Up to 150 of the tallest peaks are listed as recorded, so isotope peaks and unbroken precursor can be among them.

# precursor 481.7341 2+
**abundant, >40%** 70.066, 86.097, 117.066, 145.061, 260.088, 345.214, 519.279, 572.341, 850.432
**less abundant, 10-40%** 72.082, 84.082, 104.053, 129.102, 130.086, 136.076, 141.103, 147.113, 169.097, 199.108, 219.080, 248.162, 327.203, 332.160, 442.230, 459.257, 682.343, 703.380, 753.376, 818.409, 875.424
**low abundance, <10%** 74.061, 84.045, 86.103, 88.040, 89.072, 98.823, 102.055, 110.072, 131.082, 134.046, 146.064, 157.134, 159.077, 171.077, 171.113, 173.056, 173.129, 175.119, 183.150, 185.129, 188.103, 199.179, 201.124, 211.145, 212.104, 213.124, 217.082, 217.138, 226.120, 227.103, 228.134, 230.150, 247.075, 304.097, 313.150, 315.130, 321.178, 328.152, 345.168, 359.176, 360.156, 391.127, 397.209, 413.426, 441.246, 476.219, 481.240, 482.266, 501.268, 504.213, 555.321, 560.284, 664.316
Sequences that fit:
- SGDMLNPTK, near certain, 99%
Modifications: none | Formula: C39H67N11O15S | Calculated monoisotopic mass: 961.4539 Da | Intensity explained: 65% | Bond coverage: 8 of 8 | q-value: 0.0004 | From protein: Pyruvate carboxylase (SMACR_05967, A0A8S8ZUM7) | Protein positions: 680-688 | Peptide ends: one end was not made by the enzyme | Residues whose order the peaks leave open: none
Peaks accounted for: y3 345.214, b3 260.088, b2 145.061, immonium L/I 86.097, y5 572.341, immonium P 70.066, a2 117.066, y4 459.257, y6 703.380, y1 147.113, y7 818.409, y1-H2O 129.102, y2 248.162, immonium M 104.053, int. PT 199.108, immonium K-NH3 84.082, y4-NH3 442.230, y1-NH3 130.086, int. DM-CO 219.080, y8 875.424, y3-H2O 327.203, int. DM 247.075, b4 391.127, int. NP 212.104, y4-H2O 441.246, y2-H2O 230.150, int. LN 228.134, int. PT-CO 171.113, immonium D 88.040, int. MLN 359.176, int. GD 173.056, int. GDM 304.097, immonium T 74.061, a5 476.219, b5 504.213, int. DML 360.156, int. NPT 313.150, b2 M+1 146.064

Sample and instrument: The sample was prepared from Sordaria macrospora. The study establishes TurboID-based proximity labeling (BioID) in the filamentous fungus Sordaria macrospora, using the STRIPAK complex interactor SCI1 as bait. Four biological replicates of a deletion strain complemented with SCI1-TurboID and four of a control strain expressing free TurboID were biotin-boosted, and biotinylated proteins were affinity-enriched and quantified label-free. Sample details: material: mycelium; medium: Sordaria Westergaard's medium with 50 nM biotin and 40 mg/L arginine; time: 4 days growth; treatment: biotin boost 10 µM, 30 min; extract: biotin affinity purification (Strep-Tactin). Proteins were subjected to digestion with trypsin. MS used: Q Exactive HF. Note that fragments of known charge are reported as if singly charged.